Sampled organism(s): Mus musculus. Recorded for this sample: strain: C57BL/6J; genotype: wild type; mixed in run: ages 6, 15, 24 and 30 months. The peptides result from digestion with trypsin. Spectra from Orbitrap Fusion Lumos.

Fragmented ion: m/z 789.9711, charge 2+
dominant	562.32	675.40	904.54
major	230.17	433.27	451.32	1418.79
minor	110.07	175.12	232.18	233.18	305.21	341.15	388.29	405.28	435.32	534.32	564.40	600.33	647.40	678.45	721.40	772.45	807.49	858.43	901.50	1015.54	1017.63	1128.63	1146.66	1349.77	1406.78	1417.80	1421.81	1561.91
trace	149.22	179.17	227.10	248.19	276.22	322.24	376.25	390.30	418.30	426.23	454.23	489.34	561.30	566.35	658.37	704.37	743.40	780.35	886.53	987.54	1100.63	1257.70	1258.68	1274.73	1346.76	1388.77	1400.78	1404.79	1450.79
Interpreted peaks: {"227.10": "internal-PE", "305.21": "tag ion", "341.15": "internal-PEN", "405.28": "a1", "433.27": "b1", "451.32": "y1", "454.23": "internal-LPEN", "534.32": "a2", "562.32": "b2", "564.40": "y2", "647.40": "a3", "658.37": "b3-17", "675.40": "b3", "678.45": "y3", "772.45": "b4", "807.49": "y4", "886.53": "y5-18", "901.50": "b5", "904.54": "y5", "987.54": "a6", "1015.54": "b6", "1017.63": "y6", "1100.63": "a7", "1128.63": "b7", "1146.66": "y7"}
Rank 1: [TMTpro]-QELPENLK[TMTpro] - very strong, 99%
Molecular formula: C58[13C]14H121N13[15N]4O21
Precursor error: +0.2 ppm
Share of listed intensity explained: 67%
Backbone bonds with an ion: 7 of 7
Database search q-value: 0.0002
Precursor neutral mass: 1577.928 Da
Order not shown by the fragments: none